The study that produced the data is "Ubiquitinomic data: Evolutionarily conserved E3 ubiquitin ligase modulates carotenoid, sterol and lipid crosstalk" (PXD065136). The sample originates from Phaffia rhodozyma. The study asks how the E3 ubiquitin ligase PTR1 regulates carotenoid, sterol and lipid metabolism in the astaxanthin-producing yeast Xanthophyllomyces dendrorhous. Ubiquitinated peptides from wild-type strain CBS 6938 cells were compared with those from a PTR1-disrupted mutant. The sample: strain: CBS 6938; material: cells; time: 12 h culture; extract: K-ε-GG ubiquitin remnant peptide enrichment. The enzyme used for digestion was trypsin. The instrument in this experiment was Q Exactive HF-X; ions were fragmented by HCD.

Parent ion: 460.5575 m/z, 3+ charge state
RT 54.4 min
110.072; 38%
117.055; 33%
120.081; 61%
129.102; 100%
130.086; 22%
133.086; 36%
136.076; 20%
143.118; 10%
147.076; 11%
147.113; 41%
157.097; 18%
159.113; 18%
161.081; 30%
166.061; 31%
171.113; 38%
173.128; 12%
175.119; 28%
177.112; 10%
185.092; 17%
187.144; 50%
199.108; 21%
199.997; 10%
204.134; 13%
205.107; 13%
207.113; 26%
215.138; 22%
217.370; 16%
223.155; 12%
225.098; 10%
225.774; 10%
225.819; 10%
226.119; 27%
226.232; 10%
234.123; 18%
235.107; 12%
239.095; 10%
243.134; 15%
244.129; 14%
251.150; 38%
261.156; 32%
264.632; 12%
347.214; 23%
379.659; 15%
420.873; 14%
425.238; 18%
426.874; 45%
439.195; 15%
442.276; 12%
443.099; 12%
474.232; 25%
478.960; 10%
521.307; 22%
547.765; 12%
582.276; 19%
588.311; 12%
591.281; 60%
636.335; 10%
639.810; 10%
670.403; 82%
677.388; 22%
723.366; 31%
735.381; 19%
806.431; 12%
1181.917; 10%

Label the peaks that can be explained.
imm H = 110.072, imm F = 120.081, y1-H2O = 129.102, y1-NH3 = 130.086, y1 = 147.113, a2 = 171.113, b2 = 199.108, y2-NH3 = 244.129, y2 = 261.156, y11^3 = 426.874, y8^2 = 474.232, y4 = 521.307, y9^2 = 547.765, y10-H2O^2 = 582.276, y10^2 = 591.281, y5 = 636.335, y11^2 = 639.810, y6 = 723.366

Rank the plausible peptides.
TPSFSHSDFLNK, 99%